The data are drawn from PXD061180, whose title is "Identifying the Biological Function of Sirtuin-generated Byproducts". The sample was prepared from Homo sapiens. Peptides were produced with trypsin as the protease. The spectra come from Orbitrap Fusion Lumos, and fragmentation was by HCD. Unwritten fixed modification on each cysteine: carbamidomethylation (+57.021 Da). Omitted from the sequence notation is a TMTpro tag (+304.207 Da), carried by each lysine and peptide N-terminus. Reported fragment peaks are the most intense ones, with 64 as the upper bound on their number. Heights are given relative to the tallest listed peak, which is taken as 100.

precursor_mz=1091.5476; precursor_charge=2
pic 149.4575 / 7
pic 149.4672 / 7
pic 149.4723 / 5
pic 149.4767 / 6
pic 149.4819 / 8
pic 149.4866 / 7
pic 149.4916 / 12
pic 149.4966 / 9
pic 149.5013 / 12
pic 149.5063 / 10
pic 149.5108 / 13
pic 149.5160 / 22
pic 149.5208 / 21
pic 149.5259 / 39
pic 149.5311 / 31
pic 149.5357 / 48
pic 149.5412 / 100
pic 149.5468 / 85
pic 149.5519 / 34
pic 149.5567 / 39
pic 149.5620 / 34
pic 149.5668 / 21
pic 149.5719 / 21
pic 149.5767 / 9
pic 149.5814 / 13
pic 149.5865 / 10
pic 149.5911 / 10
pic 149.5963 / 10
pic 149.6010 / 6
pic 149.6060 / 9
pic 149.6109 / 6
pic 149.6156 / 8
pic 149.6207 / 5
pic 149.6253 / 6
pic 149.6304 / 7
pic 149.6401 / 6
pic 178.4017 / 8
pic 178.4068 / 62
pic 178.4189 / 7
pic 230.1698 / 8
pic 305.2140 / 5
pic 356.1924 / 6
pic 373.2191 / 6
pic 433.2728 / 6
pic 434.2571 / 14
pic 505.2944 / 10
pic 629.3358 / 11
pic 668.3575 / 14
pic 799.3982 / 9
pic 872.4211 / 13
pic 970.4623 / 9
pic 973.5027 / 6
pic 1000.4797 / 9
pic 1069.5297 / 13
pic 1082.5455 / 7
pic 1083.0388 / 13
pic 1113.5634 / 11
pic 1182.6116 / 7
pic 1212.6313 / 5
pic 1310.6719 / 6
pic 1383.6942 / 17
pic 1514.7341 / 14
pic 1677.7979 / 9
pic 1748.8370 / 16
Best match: EAYMGNVLQGGEGQAPTR (99%)
Modified residues: only the fixed ones | Theoretical neutral mass: 2181.0809 Da | Share of listed intensity explained: 22% | Bond coverage: 10 of 17 | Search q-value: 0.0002 | Organism: Homo sapiens | Precursor neutral mass: 2181.081 Da
Annotated peaks: 305.21 cleaved tag, 356.19 y(3)-NH3, 373.22 y(3), 434.26 b(1), 505.29 b(2), 629.34 y(6), 668.36 b(3), 799.40 b(4), 872.42 y(9), 970.46 b(6), 1000.48 y(10), 1069.53 b(7), 1082.55 parent-H2O^2+, 1083.04 parent-NH3^2+, 1113.56 y(11), 1182.61 b(8), 1212.63 y(12), 1310.67 b(9), 1383.69 y(14), 1514.73 y(15), 1677.80 y(16), 1748.84 y(17)